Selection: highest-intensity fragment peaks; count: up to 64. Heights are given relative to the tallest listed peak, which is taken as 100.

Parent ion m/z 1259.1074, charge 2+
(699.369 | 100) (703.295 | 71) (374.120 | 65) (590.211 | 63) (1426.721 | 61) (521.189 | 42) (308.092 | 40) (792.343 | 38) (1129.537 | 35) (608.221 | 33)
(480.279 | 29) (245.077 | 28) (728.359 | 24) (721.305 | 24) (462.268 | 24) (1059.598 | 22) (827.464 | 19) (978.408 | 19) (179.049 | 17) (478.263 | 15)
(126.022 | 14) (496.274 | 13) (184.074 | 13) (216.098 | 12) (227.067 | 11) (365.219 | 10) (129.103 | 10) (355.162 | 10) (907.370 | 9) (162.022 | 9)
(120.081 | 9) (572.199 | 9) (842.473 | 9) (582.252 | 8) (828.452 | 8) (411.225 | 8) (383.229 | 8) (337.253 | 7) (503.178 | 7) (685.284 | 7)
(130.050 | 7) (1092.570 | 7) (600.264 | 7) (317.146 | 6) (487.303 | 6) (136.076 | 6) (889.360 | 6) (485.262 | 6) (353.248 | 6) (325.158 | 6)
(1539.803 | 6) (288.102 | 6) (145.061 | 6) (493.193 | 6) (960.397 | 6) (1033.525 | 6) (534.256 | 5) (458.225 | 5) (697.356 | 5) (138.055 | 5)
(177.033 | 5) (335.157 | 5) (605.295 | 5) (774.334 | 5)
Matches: {"(+42.01)-SDEFSLADALPEQSSAKPPAVTNT": 0.99}
Modifications: acetylation on the N-terminus
Formula: C108H169N27O42
Theoretical neutral mass: 2516.1918 Da
Precursor mass error: +3.3 ppm
Cleavages seen: 13 of 23
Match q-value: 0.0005
Marked peaks:
(699.369 | 100)(y7+) (703.295 | 71)(b6-H2O+) (374.120 | 65)(b3+) (590.211 | 63)(b5-H2O+) (1426.721 | 61)(y14+) (521.189 | 42)(b4+) (308.092 | 40)(?) (792.343 | 38)(b7+) (1129.537 | 35)(?) (608.221 | 33)(b5+)
(480.279 | 29)(?) (245.077 | 28)(b2+) (728.359 | 24)(?) (721.305 | 24)(b6+) (462.268 | 24)(?) (1059.598 | 22)(?) (827.464 | 19)(y8+) (978.408 | 19)(b9+) (179.049 | 17)(?) (478.263 | 15)(?)
(126.022 | 14)(?) (496.274 | 13)(?) (184.074 | 13)(?) (216.098 | 12)(y2-H2O+) (227.067 | 11)(b2-H2O+) (365.219 | 10)(PPAV internal) (129.103 | 10)(?) (355.162 | 10)(PEQ internal) (907.370 | 9)(b8+) (162.022 | 9)(?)
(120.081 | 9)(imm. F) (572.199 | 9)(?) (842.473 | 9)(?) (582.252 | 8)(?) (828.452 | 8)(?) (411.225 | 8)(ALPE internal) (383.229 | 8)(?) (337.253 | 7)(?) (503.178 | 7)(b4-H2O+) (685.284 | 7)(?)
(130.050 | 7)(b1+) (1092.570 | 7)(?) (600.264 | 7)(PEQSSA internal) (317.146 | 6)(y3-H2O+) (487.303 | 6)(?) (136.076 | 6)(?) (889.360 | 6)(b8-H2O+) (485.262 | 6)(?) (353.248 | 6)(?) (325.158 | 6)(?)
(1539.803 | 6)(y15+) (288.102 | 6)(?) (145.061 | 6)(?) (493.193 | 6)(a4+) (960.397 | 6)(b9-H2O+) (1033.525 | 6)(?) (534.256 | 5)(?) (458.225 | 5)(?) (697.356 | 5)(?) (138.055 | 5)(?)
(177.033 | 5)(?) (335.157 | 5)(y3+) (605.295 | 5)(?) (774.334 | 5)(b7-H2O+)

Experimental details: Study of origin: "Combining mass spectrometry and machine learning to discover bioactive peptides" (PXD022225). The sample material stems from Mus musculus. Recorded for this sample: material: liver; strain: C57BL/KS; genotype: Lepr db/+; health: lean control; time: age 15 weeks. Protease digestion: not performed. Fragment ions were generated by HCD.